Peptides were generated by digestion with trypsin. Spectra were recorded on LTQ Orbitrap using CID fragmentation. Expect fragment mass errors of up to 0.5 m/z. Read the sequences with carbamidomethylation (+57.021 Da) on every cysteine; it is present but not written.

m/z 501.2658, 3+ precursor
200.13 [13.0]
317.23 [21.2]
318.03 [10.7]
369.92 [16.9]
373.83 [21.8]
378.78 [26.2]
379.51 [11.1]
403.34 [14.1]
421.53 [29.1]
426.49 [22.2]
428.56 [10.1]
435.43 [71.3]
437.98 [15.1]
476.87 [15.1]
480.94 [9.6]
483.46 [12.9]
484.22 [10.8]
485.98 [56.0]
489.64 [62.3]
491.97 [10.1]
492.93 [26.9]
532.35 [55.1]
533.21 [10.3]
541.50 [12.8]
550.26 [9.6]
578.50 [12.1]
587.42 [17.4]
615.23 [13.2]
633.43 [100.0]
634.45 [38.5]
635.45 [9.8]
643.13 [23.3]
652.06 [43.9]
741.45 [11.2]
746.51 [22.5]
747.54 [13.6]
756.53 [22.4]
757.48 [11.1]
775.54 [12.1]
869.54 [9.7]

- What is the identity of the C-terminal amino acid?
  Arginine (R)

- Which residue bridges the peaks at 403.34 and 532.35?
  The difference is 129.01, which corresponds to glutamate (E), residue mass 129.04.

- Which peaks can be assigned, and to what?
  200.13 b2+ | 317.23 y5++ | 369.92 b7-H2O++ | 373.83 y6++ | 378.78 b7++ | 403.34 y3+ | 426.49 b8-H2O++ or b4+ | 435.43 b8++ | 437.98 y7++ | 476.87 b9-H2O++ | 485.98 b9++ | 532.35 y4+ | 533.21 y4+ M+1 | 541.50 b10-H2O++ | 550.26 b10++ | 578.50 y10-H2O++ | 587.42 y10++ | 615.23 b11++ | 633.43 y5+ | 634.45 y5+ M+1 | 652.06 y11++ | 746.51 y6+ | 747.54 y6+ M+1 | 756.53 b7+ | 757.48 b7+ M+1 | 869.54 b8+

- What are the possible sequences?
  AKEPTTQITEEVR
Match confidence: confident, 99%

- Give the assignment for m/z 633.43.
  The signal at m/z 633.43 corresponds to y5+, namely the last 5 residues (TEEVR), charge 1+.

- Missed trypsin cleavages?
  Number missed: 1, directly after K2.

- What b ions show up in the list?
  b2, b7, b8, b9, b10 and b11.